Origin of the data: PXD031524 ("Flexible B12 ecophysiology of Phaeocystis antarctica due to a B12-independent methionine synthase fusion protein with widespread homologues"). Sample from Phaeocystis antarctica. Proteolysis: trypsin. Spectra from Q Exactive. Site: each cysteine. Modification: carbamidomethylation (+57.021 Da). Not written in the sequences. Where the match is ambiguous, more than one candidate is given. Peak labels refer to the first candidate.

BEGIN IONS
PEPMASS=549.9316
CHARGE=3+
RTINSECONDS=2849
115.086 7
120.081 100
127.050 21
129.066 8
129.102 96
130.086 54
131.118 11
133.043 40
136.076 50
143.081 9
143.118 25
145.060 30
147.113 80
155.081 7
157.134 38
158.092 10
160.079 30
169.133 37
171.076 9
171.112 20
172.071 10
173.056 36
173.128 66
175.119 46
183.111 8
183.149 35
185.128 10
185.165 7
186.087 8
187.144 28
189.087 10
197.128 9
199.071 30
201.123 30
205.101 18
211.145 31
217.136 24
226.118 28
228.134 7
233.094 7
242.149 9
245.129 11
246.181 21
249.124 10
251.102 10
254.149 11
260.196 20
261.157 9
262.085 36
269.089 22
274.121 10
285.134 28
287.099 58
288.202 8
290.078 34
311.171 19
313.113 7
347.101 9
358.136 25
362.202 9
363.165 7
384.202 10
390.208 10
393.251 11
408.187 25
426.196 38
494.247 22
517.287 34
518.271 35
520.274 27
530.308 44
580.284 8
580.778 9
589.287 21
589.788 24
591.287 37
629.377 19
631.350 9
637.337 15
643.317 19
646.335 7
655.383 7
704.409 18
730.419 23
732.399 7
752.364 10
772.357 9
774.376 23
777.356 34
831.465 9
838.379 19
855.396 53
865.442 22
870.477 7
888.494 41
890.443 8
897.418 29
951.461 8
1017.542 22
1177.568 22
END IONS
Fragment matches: 120.081 imm. F | 129.102 y1-H2O+ | 147.113 y1+ | 287.099 b3+ | 130.086 y1-NH3+ | 530.308 y4+ | 888.494 y8+ | 133.043 imm. C(cam) | 173.056 b2+ | 145.060 a2+ | 358.136 b4+ | 589.788 y10++ iso1 | 730.419 y6+ | 1177.568 y10+ | 269.089 b3-H2O+ | 1017.542 y9+ | 589.287 y10++ | 246.181 y2+ | 629.377 y5+ | 393.251 y3+ | 384.202 int VHF | 197.128 y3++ | 580.778 y10-NH3++ | 347.101 int CEG | 831.465 y7+ | 580.284 y10-H2O++ | 870.477 y8-H2O+
Likeliest peptide: DGNALCEGTTVHFVK, probability 0.99
Theoretical neutral mass: 1646.7723 Da
Precursor error: +0.4 ppm
Cleavages seen: 13 of 14
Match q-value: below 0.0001
Protein's organism: Phaeocystis antarctica
Precursor neutral mass: 1646.773 Da
Residues whose order the peaks leave open: D1-G2